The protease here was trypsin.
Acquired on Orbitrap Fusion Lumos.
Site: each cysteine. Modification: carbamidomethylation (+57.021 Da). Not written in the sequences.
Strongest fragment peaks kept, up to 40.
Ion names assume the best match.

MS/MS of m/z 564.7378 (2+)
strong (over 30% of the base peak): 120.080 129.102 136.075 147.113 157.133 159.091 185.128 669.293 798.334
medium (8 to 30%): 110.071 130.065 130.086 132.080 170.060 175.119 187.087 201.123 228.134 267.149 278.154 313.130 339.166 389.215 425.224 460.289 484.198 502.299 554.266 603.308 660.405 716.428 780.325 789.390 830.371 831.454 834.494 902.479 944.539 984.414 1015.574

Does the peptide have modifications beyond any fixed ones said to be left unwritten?
No, there is none to report.

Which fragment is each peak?
  159.091 immonium W
  120.080 immonium F
  798.334 y6
  669.293 y5
  129.102 y1-H2O
  147.113 y1
  278.154 y2
  984.414 y7
  780.325 y6-H2O
  425.224 y3
  130.086 y1-NH3
  554.266 y4
  484.198 y7-NH3^2
  313.130 b3-H2O

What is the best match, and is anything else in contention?
1) GSWEDEFMK | 99%
Likely co-fragmented peptide: LNIWDVGGQK, 2+, precursor 565.31. Ions: b2 228.134, y4 389.215, y6 603.308, y7 789.390, y8 902.479